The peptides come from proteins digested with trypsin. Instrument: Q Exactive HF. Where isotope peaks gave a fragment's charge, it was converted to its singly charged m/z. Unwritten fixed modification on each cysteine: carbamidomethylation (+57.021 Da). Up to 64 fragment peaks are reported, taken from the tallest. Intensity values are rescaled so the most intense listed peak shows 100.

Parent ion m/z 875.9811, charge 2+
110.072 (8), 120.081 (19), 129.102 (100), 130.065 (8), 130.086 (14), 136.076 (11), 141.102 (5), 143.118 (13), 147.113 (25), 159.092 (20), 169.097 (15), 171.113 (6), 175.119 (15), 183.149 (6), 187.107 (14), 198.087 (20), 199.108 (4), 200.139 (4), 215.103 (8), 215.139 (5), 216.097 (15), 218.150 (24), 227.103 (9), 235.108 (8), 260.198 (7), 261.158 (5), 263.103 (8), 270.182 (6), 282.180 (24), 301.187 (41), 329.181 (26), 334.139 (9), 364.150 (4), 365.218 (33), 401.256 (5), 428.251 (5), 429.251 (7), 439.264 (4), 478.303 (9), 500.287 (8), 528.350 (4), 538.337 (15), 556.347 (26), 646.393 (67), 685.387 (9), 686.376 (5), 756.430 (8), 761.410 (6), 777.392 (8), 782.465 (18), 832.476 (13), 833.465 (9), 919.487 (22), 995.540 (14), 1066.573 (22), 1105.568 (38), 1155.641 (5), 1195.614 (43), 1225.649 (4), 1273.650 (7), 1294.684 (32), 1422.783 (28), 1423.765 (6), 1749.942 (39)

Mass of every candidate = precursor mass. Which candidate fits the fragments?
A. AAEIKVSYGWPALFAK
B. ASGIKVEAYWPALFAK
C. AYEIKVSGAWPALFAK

Option: B; peptide: ASGIKVEAYWPALFAK. Matched b and y fragment ions: 9 for A, 19 for B and 11 for C.

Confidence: 99%
Identified fragments: 147.113 is y1, 218.150 is y2, 365.218 is y3, 478.303 is y4, 646.393 is y6, 832.476 is y7, 995.540 is y8, 1066.573 is y9, 1195.614 is y10, 1294.684 is y11, 1422.783 is y12, 216.097 is b3, 329.181 is b4, 556.347 is b6, 685.387 is b7, 756.430 is b8, 919.487 is b9, 1105.568 is b10, 1273.650 is b12, 129.102 is y1-H2O, 130.086 is y1-NH3, 200.139 is y2-H2O, 198.087 is b3-H2O, 439.264 is b5-H2O, 538.337 is b6-H2O, 301.187 is a4, 528.350 is a6, 141.102 is internal PA-CO, 143.118 is internal GI-CO, 169.097 is internal PA, 171.113 is internal GI, 235.108 is internal AY, 261.158 is internal LF, 282.180 is internal PAL, 364.150 is internal EAY, 428.251 is internal KVEA, 429.251 is internal PALF, 500.287 is internal PALFA, 120.081 is Imm-F, 136.076 is Imm-Y, 159.092 is Imm-W